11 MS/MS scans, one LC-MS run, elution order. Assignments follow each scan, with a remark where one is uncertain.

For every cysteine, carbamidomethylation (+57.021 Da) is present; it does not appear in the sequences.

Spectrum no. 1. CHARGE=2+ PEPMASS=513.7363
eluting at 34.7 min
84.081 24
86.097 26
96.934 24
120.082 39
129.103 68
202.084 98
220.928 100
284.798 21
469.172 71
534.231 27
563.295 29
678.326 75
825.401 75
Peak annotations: 84.081 [imm(K-NH3)]; 120.082 [imm(F)]; 129.103 [y1-H2O]; 202.084 [b2]; 563.295 [y4]; 678.326 [y5]; 825.401 [y6]
Peptide call: SNFDEMRK
Probability: 90%
Competing matches: none found
PTMs: none; Precursor neutral mass: 1025.458 Da

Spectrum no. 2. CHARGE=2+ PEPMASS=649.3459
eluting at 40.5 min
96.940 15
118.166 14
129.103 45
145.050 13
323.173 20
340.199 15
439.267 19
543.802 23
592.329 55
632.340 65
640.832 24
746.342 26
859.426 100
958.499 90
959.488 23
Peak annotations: 323.173 [b3-NH3]; 340.199 [b3]; 439.267 [b4]; 543.802 [y10^2]; 592.329 [y11^2]; 640.832 [p-NH3^2]; 746.342 [y7]; 859.426 [y8]; 958.499 [y9]
Peptide call: NPKVIENAEGAR
Probability: 90%
Competing matches: none found
PTMs: none; Precursor neutral mass: 1296.677 Da

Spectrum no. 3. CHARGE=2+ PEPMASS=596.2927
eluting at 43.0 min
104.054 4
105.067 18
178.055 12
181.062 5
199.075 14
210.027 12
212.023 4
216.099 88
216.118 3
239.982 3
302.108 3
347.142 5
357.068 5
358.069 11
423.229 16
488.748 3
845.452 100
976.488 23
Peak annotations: 104.054 [imm(M)]; 216.099 [b2]; 347.142 [b3]; 423.229 [y8^2]; 488.748 [y9^2]; 845.452 [y8]; 976.488 [y9]
Peptide call: SQMPSSQGTLR
Probability: 60%
Competing matches: none found
Precursor neutral mass: 1190.571 Da

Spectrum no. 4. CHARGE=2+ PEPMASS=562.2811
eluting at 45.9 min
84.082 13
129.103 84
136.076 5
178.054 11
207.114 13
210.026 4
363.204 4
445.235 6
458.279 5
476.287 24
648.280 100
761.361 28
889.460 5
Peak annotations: 84.082 [imm(K-NH3)]; 136.076 [imm(Y)]; 207.114 [a2]; 363.204 [b3]; 445.235 [y7^2]; 458.279 [b4-H2O]; 476.287 [b4]; 648.280 [y5]; 761.361 [y6]; 889.460 [y7]
Peptide call: AYKIPECSR
Probability: 90%
Competing matches: none found
PTMs: only the fixed ones; Precursor neutral mass: 1122.548 Da

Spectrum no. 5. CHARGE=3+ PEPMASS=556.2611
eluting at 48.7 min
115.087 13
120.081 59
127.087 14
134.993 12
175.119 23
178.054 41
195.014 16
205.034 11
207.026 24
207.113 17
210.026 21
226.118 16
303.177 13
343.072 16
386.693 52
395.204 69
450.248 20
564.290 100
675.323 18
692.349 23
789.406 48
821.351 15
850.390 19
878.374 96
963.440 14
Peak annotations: 120.081 [imm(F)]; 175.119 [y1]; 226.118 [internal PQ]; 303.177 [y2]; 386.693 [y6-NH3^2]; 395.204 [y6^2]; 450.248 [y3]; 564.290 [y4]; 675.323 [y5-NH3]; 692.349 [y5]; 789.406 [y6]; 821.351 [b9]; 878.374 [b10]
Peptide call: FDRSGGGSGGPQNFQR
Probability: 90%
Competing matches: none found
PTMs: none; Precursor neutral mass: 1665.761 Da

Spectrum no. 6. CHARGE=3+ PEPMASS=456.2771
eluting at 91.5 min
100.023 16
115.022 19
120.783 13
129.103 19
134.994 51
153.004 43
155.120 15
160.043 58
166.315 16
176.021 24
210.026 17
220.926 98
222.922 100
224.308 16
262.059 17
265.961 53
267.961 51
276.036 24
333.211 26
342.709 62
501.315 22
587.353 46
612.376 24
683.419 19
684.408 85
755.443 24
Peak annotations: 333.211 [b6-H2O^2]; 342.709 [y6^2]; 587.353 [y5]; 612.376 [b5]; 683.419 [b6]; 684.408 [y6]; 755.443 [y7]
Peptide call: RVEVKAPGILER
Probability: 90%
Competing matches: none found
PTMs: none; Precursor neutral mass: 1365.809 Da

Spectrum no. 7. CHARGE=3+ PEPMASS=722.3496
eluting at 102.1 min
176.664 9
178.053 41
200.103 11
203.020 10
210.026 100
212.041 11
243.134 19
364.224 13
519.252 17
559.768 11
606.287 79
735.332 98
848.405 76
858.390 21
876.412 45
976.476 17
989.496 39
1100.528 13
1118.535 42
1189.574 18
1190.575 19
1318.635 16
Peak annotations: 200.103 [internal AQ]; 243.134 [internal EL]; 519.252 [y4]; 559.768 [b10^2]; 606.287 [y5]; 735.332 [y6]; 848.405 [y7]; 858.390 [b8-H2O]; 876.412 [b8]; 976.476 [y8]; 989.496 [b9]; 1100.528 [b10-H2O]; 1118.535 [b10]; 1189.574 [b11]; 1190.575 [b11 13C]
Peptide call: ESSTRVSELEAQLESSEQR
Probability: 90%
Competing matches: none found
PTMs: none; Precursor neutral mass: 2164.027 Da

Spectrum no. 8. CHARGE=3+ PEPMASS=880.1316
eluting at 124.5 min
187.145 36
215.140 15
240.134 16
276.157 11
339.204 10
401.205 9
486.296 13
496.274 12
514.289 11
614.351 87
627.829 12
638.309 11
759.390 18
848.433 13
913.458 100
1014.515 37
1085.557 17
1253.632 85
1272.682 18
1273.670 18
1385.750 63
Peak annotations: 187.145 [a2]; 215.140 [b2]; 240.134 [internal PAA]; 276.157 [y2]; 339.204 [internal PQL]; 401.205 [b4]; 486.296 [a5]; 496.274 [b5-H2O]; 514.289 [b5]; 614.351 [y5]; 627.829 [b12-H2O^2]; 913.458 [y8]; 1014.515 [y9]; 1085.557 [y10]; 1253.632 [y12]; 1272.682 [b12]; 1385.750 [b13]
Peptide call: TLEGLIAESKTEIPAATPSDPQLKE
Probability: 90%
Competing matches: none found
PTMs: none; Source protein: Probable NADH dehydrogenase [ubiquinone] 1 alpha subcomplex subunit 5, mitochondrial (At5g52840, Q9FLX7); Precursor neutral mass: 2637.373 Da

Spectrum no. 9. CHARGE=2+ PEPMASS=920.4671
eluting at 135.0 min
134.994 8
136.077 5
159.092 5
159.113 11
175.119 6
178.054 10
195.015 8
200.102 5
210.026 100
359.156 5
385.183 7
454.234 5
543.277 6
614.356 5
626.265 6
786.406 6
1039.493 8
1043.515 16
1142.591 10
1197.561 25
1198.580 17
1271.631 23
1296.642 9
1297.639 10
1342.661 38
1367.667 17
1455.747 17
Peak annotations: 136.077 [imm(Y)]; 175.119 [y1]; 200.102 [b2]; 385.183 [b4]; 786.406 [y6]; 1043.515 [y8]; 1142.591 [y9]; 1271.631 [y10]; 1342.661 [y11]; 1455.747 [y12]
Peptide call: AQNALAEVQEYTSFLR
Probability: 99%
Competing matches: none found
PTMs: none; Precursor neutral mass: 1838.920 Da

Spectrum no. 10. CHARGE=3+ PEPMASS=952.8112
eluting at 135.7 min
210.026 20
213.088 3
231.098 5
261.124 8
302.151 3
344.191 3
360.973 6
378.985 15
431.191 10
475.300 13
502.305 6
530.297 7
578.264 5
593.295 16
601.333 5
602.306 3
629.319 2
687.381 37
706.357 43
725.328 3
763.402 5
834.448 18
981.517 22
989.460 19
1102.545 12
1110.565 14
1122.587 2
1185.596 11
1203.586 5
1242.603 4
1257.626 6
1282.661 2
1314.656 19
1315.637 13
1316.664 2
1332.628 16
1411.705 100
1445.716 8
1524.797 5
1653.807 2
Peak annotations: 213.088 [internal PD]; 231.098 [internal TE]; 261.124 [b2]; 302.151 [internal PGF]; 344.191 [y6^2]; 431.191 [internal PGFE]; 475.300 [y4]; 502.305 [a5]; 530.297 [b5]; 578.264 [internal PGFEF]; 601.333 [b6]; 629.319 [y10^2]; 687.381 [y6]; 706.357 [y12^2]; 725.328 [internal PGFEFF]; 834.448 [y7]; 981.517 [y8]; 989.460 [b10]; 1102.545 [b11]; 1110.565 [y9]; 1185.596 [b12-H2O]; 1203.586 [b12]; 1257.626 [y10]; 1314.656 [y11]; 1332.628 [b13]; 1411.705 [y12]; 1445.716 [b14]; 1524.797 [y13]; 1653.807 [y14]
Peptide call: YPIGVASEGDITELPGFEFFPDTKAR
Probability: 95%
Competing matches: none found
PTMs: none; Precursor neutral mass: 2855.412 Da

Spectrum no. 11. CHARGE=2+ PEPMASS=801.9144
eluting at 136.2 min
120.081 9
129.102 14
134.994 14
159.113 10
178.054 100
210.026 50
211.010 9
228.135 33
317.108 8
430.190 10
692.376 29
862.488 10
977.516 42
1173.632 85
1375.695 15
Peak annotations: 228.135 [b2]; 317.108 [internal NSD]; 430.190 [b4]; 692.376 [y6]; 862.488 [y8]; 977.516 [y9]; 1173.632 [y11]; 1375.695 [y13]
Peptide call: INSDPVDAVLSVMSR
Probability: 90%
Competing matches: none found
PTMs: none; Precursor neutral mass: 1601.814 Da

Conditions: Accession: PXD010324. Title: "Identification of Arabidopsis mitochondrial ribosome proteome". Sampled organism(s): Arabidopsis thaliana. The study defines the protein composition of the Arabidopsis mitochondrial ribosome. Mitoribosomes were immunopurified from flower mitochondria of an rPPR1-HA line under different KCl concentrations, in triplicate. Monosomes from wild-type cell-culture mitochondria were also separated on sucrose gradients. Sample conditions: material: purified mitochondria from flowers; dose: 100 mM KCl. Protein cleavage by trypsin. Spectra were acquired on Q Exactive.